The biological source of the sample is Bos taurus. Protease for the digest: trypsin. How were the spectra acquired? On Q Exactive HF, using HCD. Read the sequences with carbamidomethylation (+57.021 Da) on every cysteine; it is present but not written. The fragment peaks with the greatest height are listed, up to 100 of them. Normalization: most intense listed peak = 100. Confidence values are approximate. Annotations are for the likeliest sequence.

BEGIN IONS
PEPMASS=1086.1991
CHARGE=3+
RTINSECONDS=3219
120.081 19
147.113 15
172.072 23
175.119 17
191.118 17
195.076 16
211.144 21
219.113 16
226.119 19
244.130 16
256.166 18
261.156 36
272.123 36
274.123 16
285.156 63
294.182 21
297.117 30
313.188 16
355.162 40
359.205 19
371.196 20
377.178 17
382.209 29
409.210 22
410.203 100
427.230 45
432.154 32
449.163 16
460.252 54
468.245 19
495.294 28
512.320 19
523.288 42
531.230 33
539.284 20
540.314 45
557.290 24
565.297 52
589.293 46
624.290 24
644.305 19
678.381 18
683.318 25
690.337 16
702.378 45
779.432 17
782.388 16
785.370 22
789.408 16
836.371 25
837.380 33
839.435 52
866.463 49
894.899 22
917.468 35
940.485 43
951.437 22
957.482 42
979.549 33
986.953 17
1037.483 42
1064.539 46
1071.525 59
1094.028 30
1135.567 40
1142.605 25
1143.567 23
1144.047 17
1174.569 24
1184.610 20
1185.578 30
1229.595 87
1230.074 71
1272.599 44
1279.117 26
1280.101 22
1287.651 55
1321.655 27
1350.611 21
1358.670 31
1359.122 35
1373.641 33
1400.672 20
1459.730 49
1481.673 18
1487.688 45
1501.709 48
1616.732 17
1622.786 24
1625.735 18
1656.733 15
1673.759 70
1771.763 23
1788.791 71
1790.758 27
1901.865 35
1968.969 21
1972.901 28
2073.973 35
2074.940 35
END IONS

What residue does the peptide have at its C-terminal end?
Lysine, symbol K.

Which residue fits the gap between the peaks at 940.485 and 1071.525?
Observed difference: 131.040. Matching residue: methionine (M). Residue mass: 131.040.

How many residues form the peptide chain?
A total of 31 residues.

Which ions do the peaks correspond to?
b5-NH3 (410.203) | y23²⁺ (1229.595) | y16 (1788.791) | y15 (1673.759) | int IGN (285.156) | y9 (1071.525) | y4 (460.252) | y7 (839.435) | y5 (589.293) | b6 (540.314) | b5 (427.230) | y13 (1487.688) | y6 (702.378) | y11 (1272.599) | y8 (940.485) | b6-NH3 (523.288) | y19²⁺ (1037.483) | int VGD (272.123) | y2 (261.156) | y17 (1901.865) | y19 (2073.973) | y25²⁺ (1359.122) | y15²⁺ (837.380) | y12 (1373.641) | int CVGD (432.154) | y20²⁺ (1094.028) | y10 (1185.578) | y18 (1972.901) | y24²⁺ (1279.117) | b7-NH3 (683.318) | y21²⁺ (1143.567) | int GN (172.072) | y16-NH3 (1771.763) | y17²⁺ (951.437) | y16²⁺ (894.899) | y25-NH3²⁺ (1350.611) | a6 (512.320) | b3 (256.166) | y18²⁺ (986.953) | y14 (1616.732) | b4 (313.188) | b8-NH3 (782.388) | int LC (274.123) | y2-NH3 (244.130) | y1 (147.113) | y15-NH3 (1656.733)

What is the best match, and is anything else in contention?
AAIGNLCVGDVITAIDGENTSNMTHLEAQNK
Posterior probability: 90%
Another precursor seems to contribute: FADDTYTESYISTIGVDFK (2+), giving b2 (219.113) | y2 (294.182) | y3 (409.210) | b4 (449.163) | y5 (565.297) | y6 (678.381) | y7 (779.432) | y8 (866.463) | y9 (979.549) | y10 (1142.605) | y13 (1459.730) | y14 (1622.786)